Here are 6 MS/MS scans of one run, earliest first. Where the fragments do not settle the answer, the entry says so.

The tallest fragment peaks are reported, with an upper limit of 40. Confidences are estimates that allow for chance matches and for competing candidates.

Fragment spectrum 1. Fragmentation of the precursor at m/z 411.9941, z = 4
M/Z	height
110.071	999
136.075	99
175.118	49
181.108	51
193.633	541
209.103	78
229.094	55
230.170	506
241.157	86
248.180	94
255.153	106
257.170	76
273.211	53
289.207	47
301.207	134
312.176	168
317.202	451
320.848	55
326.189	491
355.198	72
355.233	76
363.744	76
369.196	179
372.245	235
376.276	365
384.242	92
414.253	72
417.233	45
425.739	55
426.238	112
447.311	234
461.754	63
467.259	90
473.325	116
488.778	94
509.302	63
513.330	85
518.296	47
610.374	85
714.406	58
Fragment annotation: 376.276 [y1 +K(tmt)], 513.330 [y2 +H], 257.170 [y2²⁺], 426.238 [y5²⁺ +H(ox)GQ], 461.754 [y6²⁺ +A], 518.296 [y7²⁺ +I], 317.202 [b1 +(tmt)-S], 414.253 [b2 +P], 610.374 [b4 +PV], 289.207 [a1], 110.071 [H immonium], 230.170 [cleaved tag]
Proposed sequence: (tmt)-SPPVIAH(ox)GQHK(tmt) (prob. 0.35); or (tmt)-SPPVIAHGQH(ox)K(tmt) (prob. 0.05)

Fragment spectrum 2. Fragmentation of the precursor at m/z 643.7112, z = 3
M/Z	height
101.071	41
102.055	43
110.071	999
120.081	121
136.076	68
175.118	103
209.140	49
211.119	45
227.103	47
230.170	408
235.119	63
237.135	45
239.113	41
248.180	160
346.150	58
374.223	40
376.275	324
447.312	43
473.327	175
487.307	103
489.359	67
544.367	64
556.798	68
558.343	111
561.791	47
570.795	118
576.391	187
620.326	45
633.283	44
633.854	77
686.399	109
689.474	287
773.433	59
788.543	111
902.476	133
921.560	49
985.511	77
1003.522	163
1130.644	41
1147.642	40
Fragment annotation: 376.275 [y1 +K(tmt)], 489.359 [y2 +I], 576.391 [y3 +S], 689.474 [y4 +L], 788.543 [y5 +V], 374.223 [b2 +(tmt)-GS], 487.307 [b3 +I], 558.343 [b4 +A], 686.399 [b5 +Q], 773.433 [b6 +S], 902.476 [b7 +E], 1003.522 [b8 +T], 570.795 [b9²⁺ +H], 620.326 [b10²⁺ +V], 985.511 [b8-H2O], 561.791 [b9-H2O²⁺], 209.140 [internal HV-CO], 211.119 [internal TH-CO], 237.135 [internal HV], 239.113 [internal TH], 101.071 [Q immonium], 102.055 [E immonium], 110.071 [H immonium], 230.170 [cleaved tag]
Proposed sequence: (tmt)-GSIAQSETHVLSIK(tmt) picked at isotope +1 (prob. 0.99)
Order not fixed by the main ion series: G1-S2

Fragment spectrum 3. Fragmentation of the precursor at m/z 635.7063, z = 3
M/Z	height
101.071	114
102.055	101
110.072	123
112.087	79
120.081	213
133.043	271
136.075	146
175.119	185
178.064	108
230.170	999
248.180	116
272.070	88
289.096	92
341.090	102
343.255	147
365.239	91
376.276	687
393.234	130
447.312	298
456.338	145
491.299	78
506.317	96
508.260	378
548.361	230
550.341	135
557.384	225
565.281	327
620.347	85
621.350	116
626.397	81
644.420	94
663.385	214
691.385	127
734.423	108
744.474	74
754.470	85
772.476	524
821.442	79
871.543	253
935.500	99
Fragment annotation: 376.276 [y1 +K(tmt)], 447.312 [y2 +A], 548.361 [y3 +T], 663.385 [y4 +D], 734.423 [y5 +A], 935.500 [y7 +NS], 343.255 [b1 +(tmt)-I], 456.338 [b2 +I], 557.384 [b3 +T], 644.420 [b4 +S], 772.476 [b5 +Q], 871.543 [b6 +V], 754.470 [b5-H2O], 101.071 [Q immonium], 230.170 [cleaved tag]
Proposed sequence: (tmt)-IITSQVVNSADTAK(tmt) (prob. 0.99)
Order not fixed by the main ion series: N8-S9

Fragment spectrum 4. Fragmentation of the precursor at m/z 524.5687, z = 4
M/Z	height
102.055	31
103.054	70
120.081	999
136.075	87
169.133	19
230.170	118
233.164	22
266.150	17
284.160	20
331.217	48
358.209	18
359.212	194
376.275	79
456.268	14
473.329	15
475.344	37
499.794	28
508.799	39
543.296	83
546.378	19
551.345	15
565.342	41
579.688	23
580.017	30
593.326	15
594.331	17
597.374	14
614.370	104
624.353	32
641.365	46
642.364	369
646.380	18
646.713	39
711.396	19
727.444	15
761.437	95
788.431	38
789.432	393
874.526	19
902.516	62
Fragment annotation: 376.275 [y1 +K(tmt)], 456.268 [y8³⁺], 614.370 [b4], 727.444 [b5 +L], 102.055 [E immonium], 230.170 [cleaved tag]
Proposed sequence: (tmt)-LAEALTTSQN(deam)K(tmt)TK(tmt) picked at isotope +2 (prob. 0.20); or (tmt)-LAEALTTSQ(deam)NK(tmt)TK(tmt) picked at isotope +2 (prob. 0.10); or (tmt)-LAEALTTSQNK(tmt)TK(tmt) picked at isotope +3 (prob. 0.05)

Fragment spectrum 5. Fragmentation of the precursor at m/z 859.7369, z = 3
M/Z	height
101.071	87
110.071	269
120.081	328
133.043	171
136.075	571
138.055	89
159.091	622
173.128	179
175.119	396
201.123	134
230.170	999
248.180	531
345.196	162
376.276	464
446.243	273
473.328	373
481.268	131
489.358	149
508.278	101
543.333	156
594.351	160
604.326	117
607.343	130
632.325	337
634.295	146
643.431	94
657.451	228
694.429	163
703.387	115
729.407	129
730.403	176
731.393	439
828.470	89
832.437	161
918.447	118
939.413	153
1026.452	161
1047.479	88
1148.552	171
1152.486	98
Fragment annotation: 175.119 [y1 +R], 634.295 [y5], 918.447 [y8 +ANV], 1047.479 [y9 +E], 508.278 [b2 +(tmt)-MF], 607.343 [b3 +V], 939.413 [b6 +C(cam)GD], 1026.452 [b7 +S], 120.081 [F immonium], 133.043 [C(cam) immonium], 159.091 [W immonium], 230.170 [cleaved tag]
Proposed sequence: (tmt)-MFVC(cam)GDSW(ox)SITEANVAC(cam)IDR picked at isotope +1 (prob. 0.75)

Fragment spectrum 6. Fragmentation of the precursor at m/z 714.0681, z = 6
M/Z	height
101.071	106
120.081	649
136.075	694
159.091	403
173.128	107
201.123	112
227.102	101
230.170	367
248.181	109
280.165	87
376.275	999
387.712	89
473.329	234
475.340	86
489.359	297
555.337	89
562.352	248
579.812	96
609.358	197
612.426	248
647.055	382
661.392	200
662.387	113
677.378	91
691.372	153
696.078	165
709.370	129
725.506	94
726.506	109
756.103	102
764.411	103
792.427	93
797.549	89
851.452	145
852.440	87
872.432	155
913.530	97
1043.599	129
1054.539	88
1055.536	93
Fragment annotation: 376.275 [y1 +K(tmt)], 489.359 [y2 +I], 913.530 [b9²⁺], 609.358 [b9³⁺], 647.055 [b10³⁺ +L], 1043.599 [b11²⁺ +F], 696.078 [b11³⁺], 173.128 [internal TV-CO], 201.123 [internal TV], 120.081 [F immonium], 136.075 [Y immonium], 230.170 [cleaved tag]
Proposed sequence: (tmt)-LK(tmt)DVDK(tmt)EFYLFPTVFDENESLLLDDNIK(tmt) picked at isotope +3 (prob. 0.40); or (tmt)-GPRLPGC(cam)LALAALFSLVHSQHVFLAHQQASSLLQRAR (prob. 0.05)

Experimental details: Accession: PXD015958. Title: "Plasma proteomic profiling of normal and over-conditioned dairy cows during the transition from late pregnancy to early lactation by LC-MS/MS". The sample comes from Bos taurus. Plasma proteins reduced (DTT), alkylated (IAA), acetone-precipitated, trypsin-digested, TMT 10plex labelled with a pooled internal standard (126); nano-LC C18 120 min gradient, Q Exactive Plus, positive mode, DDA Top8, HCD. Sample conditions: strain: Holstein; material: blood plasma. The digestion used trypsin. For these measurements the instrument was Q Exactive Plus.